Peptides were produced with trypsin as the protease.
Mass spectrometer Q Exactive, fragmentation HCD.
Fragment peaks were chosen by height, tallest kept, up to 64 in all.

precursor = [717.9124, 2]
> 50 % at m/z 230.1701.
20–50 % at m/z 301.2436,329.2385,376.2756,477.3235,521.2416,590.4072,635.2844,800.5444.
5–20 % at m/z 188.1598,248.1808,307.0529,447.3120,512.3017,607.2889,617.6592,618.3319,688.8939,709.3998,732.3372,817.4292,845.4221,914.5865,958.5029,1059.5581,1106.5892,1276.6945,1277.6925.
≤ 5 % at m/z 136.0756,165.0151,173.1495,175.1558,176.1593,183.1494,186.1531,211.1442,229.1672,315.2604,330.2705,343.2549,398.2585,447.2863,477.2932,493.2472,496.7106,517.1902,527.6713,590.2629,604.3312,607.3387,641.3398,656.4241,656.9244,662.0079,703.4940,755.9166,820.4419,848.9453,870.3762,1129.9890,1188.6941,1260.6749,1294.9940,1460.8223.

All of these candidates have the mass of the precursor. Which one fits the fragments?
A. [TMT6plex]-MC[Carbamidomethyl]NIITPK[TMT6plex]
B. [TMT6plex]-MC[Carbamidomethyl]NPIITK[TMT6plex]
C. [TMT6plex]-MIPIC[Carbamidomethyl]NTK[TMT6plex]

B, i.e. [TMT6plex]-MC[Carbamidomethyl]NPIITK[TMT6plex]. Compare the matched b and y ions: 6 for A, 12 for B and 4 for C.

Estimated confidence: very high, 99%
Peak assignments: PI-28 internal 183.1494, PI internal 211.1442, tag ion 230.1701, y1 376.2756, y2 477.3235, a2 493.2472, b2 521.2416, y3 590.4072, a3 607.2889, b3 635.2844, y4 703.4940, precursor-17^2+ 709.3998, b4 732.3372, y5 800.5444, a5 817.4292, b5 845.4221, y6 914.5865, b6 958.5029, b7 1059.5581